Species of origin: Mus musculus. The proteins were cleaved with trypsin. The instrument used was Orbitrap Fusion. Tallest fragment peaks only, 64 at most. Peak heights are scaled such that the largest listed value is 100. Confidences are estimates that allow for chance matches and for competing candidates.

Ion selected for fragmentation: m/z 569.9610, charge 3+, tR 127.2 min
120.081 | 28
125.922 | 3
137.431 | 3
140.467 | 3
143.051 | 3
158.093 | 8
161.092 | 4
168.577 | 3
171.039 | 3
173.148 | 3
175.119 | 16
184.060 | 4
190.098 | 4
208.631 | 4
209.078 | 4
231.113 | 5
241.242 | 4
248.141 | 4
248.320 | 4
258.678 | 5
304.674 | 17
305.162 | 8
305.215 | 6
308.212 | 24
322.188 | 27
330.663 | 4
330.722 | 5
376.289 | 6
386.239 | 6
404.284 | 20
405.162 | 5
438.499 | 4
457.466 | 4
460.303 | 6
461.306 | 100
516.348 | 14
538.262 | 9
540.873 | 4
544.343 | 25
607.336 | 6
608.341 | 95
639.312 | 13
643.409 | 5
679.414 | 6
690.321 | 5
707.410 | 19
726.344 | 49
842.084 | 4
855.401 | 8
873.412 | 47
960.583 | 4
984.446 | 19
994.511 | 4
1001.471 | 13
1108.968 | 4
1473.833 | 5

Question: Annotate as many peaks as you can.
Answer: 461.31 is b2, 608.34 is b3, 726.34 is y6, 873.41 is y7, 120.08 is Imm-F, 322.19 is y2, 544.34 is b3-CH4SO, 404.28 is b1, 707.41 is b4, 984.45 is y8-NH3, 175.12 is y1, 639.31 is y5, 1001.47 is y8, 538.26 is y4, 855.40 is y7-H2O, 158.09 is y1-NH3, 305.16 is y2-NH3, 305.22 is tag ion, 679.41 is a4, 376.29 is a1, 405.16 is int. STSE, 643.41 is b4-CH4SO

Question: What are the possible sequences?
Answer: (tmtpro)-VGM(ox)VQFSTSEFR (confident, 99%)

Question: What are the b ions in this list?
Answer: b1, b2, b3 and b4.

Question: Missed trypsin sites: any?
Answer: Count: 0.